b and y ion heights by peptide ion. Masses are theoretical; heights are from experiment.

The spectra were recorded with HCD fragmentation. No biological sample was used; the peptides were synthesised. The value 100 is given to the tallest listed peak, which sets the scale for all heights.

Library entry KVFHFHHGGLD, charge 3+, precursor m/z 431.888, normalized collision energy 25
'134.04': 96 [y1]
'228.17': 2 [b2]
'247.13': 15 [y2]
'256.65': 6 [b4++]
'304.15': 1 [y3]
'318.15': 2 [y6++]
'330.19': 2 [b5++]
'361.17': 4 [y4]
'375.24': 1 [b3]
'391.68': 13 [y7++]
'398.72': 4 [b6++]
'460.21': 13 [y8++]
'467.25': 15 [b7++]
'495.76': 8 [b8++]
'498.23': 7 [y5]
'512.30': 12 [b4]
'524.27': 100 [b9++]
'533.75': 28 [y9++]
'580.81': 83 [b10++]
'583.28': 47 [y10++]
'635.29': 7 [y6]
'659.37': 1 [b5]
'782.36': 6 [y7]
'796.43': 3 [b6]
'919.42': 2 [y8]

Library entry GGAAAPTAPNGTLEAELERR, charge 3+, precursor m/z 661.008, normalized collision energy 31
'115.05': 1 [b2]
'166.11': 1 [y2++]
'175.12': 2 [y1]
'186.09': 11 [b3]
'257.12': 20 [b4]
'328.16': 12 [b5]
'331.22': 2 [y2]
'387.22': 1 [y6++]
'425.21': 1 [b6]
'526.26': 1 [b7]
'573.35': 1 [y4]
'587.31': 1 [y10++]
'597.30': 1 [b8]
'644.34': 1 [y11++]
'692.86': 14 [y12++]
'728.38': 7 [y13++]
'773.43': 1 [y6]
'778.90': 8 [y14++]
'827.43': 100 [y15++]
'862.95': 12 [y16++]
'898.47': 3 [y17++]
'902.47': 1 [y7]
'1173.62': 1 [y10]
'1384.72': 1 [y12]

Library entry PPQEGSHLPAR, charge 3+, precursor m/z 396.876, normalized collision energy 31
'172.11': 8 [y3++]
'175.12': 49 [y1]
'246.16': 9 [y2]
'343.21': 100 [y3]
'367.17': 16 [b7++]
'456.29': 24 [y4]
'546.28': 45 [y10++]
'596.27': 16 [b6]
'733.33': 31 [b7]
'737.41': 9 [y7]
'866.45': 13 [y8]

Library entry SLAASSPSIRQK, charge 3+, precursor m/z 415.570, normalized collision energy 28
'147.11': 2 [y1]
'201.12': 40 [b2]
'272.16': 7 [b3]
'275.17': 1 [y2]
'316.20': 1 [y5++]
'343.20': 1 [b4]
'364.72': 49 [y6++]
'408.24': 26 [y7++]
'431.27': 4 [y3]
'451.76': 34 [y8++]
'487.27': 35 [y9++]
'517.26': 1 [b6]
'522.79': 100 [y10++]
'544.36': 3 [y4]
'579.34': 1 [y11++]
'631.39': 7 [y5]
'728.44': 49 [y6]
'815.47': 8 [y7]
'902.51': 13 [y8]
'973.54': 1 [y9]

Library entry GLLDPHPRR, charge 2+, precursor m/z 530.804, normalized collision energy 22
'171.11': 1 [b2]
'175.12': 4 [y1]
'331.70': 100 [y5++]
'389.21': 1 [y6++]
'399.22': 1 [b4]
'428.27': 2 [y3]
'445.75': 1 [y7++]
'633.34': 1 [b6]
'662.38': 1 [y5]
'886.49': 2 [b8]
'890.50': 1 [y7]

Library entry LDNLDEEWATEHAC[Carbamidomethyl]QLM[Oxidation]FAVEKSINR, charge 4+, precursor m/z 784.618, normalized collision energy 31
'175.12': 13 [y1]
'229.12': 66 [b2]
'289.16': 6 [y2]
'309.19': 5 [y5++]
'343.16': 100 [b3]
'373.71': 3 [y6++]
'402.25': 7 [y3]
'423.25': 9 [y7++]
'456.25': 13 [b4]
'458.76': 9 [y8++]
'489.28': 26 [y4]
'532.30': 11 [y9++]
'571.27': 6 [b5]
'605.82': 8 [y10++]
'607.30': 5 [y15+++]
'617.37': 22 [y5]
'650.32': 2 [y16+++]
'662.36': 6 [y11++]
'684.00': 11 [y17+++]
'707.68': 20 [y18+++]
'746.42': 36 [y6]
'769.71': 27 [y19+++]
'806.40': 8 [y13++]
'812.72': 23 [y20+++]
'841.92': 13 [y14++]
'845.48': 33 [y7]
'855.73': 17 [y21+++]
'894.08': 50 [y22+++]
'910.45': 25 [y15++]
'916.52': 20 [y8]
'931.77': 12 [y23+++]
'969.78': 11 [y24+++]
'974.97': 5 [y16++]
'1008.13': 8 [y25+++]
'1025.50': 20 [y17++]
'1061.01': 19 [y18++]
'1063.59': 16 [y9]
'1154.05': 12 [y19++]
'1210.62': 9 [y10]
'1218.58': 4 [y20++]
'1323.71': 3 [y11]
'1340.61': 7 [y22++]

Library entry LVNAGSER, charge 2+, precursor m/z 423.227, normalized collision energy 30
'175.12': 22 [y1]
'213.16': 15 [b2]
'448.22': 14 [y4]
'519.25': 18 [y5]
'633.30': 100 [y6]
'732.36': 10 [y7]